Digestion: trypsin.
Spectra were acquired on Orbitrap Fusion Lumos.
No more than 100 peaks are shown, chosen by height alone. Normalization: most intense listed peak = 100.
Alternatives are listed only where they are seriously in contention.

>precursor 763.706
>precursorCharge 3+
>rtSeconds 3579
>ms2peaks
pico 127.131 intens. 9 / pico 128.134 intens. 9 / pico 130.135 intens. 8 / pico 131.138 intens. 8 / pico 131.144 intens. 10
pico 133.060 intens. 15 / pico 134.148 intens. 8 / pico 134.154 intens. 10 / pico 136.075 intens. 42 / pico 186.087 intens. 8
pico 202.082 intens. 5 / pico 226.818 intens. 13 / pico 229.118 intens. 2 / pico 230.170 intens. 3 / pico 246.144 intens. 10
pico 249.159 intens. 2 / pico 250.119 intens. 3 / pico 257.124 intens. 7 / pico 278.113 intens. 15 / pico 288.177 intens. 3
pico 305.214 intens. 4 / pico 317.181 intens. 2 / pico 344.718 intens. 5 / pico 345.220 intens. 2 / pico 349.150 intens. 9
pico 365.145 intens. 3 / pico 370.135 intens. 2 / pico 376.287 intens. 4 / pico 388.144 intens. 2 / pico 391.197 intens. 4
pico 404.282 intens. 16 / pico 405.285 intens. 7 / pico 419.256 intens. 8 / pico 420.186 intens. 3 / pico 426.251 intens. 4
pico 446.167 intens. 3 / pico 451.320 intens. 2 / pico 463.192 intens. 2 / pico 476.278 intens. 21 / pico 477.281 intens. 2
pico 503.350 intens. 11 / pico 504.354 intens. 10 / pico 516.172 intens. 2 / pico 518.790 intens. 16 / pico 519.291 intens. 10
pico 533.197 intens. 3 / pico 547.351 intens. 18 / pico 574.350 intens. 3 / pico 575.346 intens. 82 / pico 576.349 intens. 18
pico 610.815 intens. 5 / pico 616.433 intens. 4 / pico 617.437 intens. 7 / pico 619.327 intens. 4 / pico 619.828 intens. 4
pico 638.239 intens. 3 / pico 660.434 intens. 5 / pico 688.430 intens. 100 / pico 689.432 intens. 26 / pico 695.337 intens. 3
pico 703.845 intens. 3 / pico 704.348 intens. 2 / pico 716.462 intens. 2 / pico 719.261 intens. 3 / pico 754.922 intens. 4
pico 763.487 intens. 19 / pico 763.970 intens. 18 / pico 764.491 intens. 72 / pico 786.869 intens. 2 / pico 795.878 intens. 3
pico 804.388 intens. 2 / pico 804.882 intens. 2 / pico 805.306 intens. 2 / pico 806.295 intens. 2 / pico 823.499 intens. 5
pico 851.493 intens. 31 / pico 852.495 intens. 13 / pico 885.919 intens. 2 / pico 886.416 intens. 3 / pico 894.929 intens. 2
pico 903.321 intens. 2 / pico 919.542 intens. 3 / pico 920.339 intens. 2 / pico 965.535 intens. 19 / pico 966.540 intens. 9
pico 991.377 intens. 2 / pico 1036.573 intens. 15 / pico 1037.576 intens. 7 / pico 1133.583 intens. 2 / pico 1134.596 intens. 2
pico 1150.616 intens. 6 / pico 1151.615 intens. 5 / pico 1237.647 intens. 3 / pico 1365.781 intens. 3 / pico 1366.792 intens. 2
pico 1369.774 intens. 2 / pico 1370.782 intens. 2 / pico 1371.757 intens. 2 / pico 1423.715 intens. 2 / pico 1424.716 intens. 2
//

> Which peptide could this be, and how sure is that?
(+304.21)-NGVLYNANSGESNYGQAIN
Estimated probability: 0.99

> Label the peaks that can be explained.
| m/z | ion |
|---|---|
| 246.144 | y(2) |
| 317.181 | y(3) |
| 419.256 | b(1) |
| 476.278 | b(2) |
| 575.346 | b(3) |
| 688.430 | b(4) |
| 851.493 | b(5) |
| 965.535 | b(6) |
| 1036.573 | b(7) |
| 1150.616 | b(8) |
| 1237.647 | b(9) |
| 1423.715 | b(11) |
| 229.118 | y(2)-NH3 |
| 1133.583 | b(8)-NH3 |
| 547.351 | a(3) |
| 660.434 | a(4) |
| 823.499 | a(5) |
| 186.087 | NA internal |
| 202.082 | NS internal |
| 250.119 | YN-CO internal |
| 257.124 | GQA internal |
| 278.113 | YN internal |
| 349.150 | YNA internal |
| 365.145 | SNY internal |
| 388.144 | NSGE internal |
| 391.197 | LYN internal |
| 420.186 | YGQA internal |
| 463.192 | YNAN internal |
| 136.075 | Imm-Y |
| 305.214 | tag ion |
| 127.131 | reporter |
| 128.134 | reporter |
| 130.135 | reporter |
| 131.138 | reporter |
| 131.144 | reporter |
| 134.148 | reporter |
| 134.154 | reporter |
| 477.281 | b(2) M+1 |
| 576.349 | b(3) M+1 |
| 689.432 | b(4) M+1 |
| 852.495 | b(5) M+1 |
| 966.540 | b(6) M+1 |
| 1037.576 | b(7) M+1 |
| 1134.596 | b(8)-NH3 M+1 |
| 1151.615 | b(8) M+1 |
| 1424.716 | b(11) M+1 |

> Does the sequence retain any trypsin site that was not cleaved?
Missed sites: 0.

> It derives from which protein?
Lipoprotein (Bd2427, Q6MKG6), residues 144 to 162.

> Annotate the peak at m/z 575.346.
That's b(3) at m/z 575.346, in other words the first 3 residues (NGV), charge 1+.

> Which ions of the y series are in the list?
y2 and y3.